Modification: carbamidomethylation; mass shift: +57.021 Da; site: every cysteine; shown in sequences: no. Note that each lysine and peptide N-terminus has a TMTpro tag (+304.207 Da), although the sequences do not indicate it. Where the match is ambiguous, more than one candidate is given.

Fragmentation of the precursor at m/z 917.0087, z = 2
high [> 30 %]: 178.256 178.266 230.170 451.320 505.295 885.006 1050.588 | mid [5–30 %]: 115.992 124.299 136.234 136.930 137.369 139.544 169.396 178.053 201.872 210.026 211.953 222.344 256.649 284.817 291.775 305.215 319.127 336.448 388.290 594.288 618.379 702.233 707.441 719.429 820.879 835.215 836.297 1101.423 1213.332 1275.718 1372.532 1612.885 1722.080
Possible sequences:
1) AEITPM[+15.9949]YGAQK (near certain, 99%)
Modified residues: oxidation on M6
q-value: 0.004
From protein: Growth hormone-inducible transmembrane protein (Ghitm, Q91VC9)
Protein's organism: Mus musculus
Neutral mass: 1832.003 Da
Matched peaks: 305.22 whole tag, 451.32 y1, 505.30 b2, 618.38 b3, 707.44 y4, 719.43 b4, 885.01 p-CH4SO++, 1050.59 y7-CH4SO

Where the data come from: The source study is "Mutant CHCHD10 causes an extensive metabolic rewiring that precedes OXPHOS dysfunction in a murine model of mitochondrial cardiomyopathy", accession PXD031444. The sample analysed here came from Mus musculus. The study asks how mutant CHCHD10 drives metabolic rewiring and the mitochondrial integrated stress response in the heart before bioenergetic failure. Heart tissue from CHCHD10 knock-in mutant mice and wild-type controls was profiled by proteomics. Sample conditions: material: heart. Protease: trypsin. These are HCD spectra acquired on Orbitrap Fusion Lumos.